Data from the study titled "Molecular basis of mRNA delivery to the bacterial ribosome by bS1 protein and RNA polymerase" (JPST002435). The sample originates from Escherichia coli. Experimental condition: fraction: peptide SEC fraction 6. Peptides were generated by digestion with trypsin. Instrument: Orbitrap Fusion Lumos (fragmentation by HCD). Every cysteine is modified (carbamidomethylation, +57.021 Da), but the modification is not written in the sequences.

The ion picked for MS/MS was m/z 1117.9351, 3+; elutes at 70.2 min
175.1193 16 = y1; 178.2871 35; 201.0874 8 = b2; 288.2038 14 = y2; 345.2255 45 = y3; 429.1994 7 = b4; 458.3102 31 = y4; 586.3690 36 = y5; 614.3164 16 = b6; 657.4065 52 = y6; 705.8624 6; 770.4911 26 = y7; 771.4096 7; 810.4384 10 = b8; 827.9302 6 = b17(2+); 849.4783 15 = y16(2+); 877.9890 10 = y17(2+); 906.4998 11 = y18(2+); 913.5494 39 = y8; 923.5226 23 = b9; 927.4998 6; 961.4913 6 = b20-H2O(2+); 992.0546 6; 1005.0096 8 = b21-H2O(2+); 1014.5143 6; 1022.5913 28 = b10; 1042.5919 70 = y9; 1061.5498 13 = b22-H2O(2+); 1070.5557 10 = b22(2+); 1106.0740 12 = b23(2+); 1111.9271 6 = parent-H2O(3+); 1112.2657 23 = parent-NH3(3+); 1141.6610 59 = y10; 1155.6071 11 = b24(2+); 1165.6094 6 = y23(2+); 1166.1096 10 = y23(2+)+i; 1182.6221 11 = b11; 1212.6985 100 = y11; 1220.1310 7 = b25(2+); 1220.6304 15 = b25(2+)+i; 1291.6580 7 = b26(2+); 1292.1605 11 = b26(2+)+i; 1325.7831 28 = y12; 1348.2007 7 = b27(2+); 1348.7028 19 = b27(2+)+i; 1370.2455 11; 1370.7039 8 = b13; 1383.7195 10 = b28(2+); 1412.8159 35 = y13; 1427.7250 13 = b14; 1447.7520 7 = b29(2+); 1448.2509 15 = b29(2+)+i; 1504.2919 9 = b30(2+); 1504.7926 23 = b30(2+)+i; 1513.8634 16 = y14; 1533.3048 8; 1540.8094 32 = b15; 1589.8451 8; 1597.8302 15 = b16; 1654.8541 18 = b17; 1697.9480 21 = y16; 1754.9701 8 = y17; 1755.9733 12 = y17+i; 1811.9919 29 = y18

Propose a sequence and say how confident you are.
AELDGKPVIVCSTGIGGPSTSIAVEE(+14.02)LAQLGIR
Confidence: probable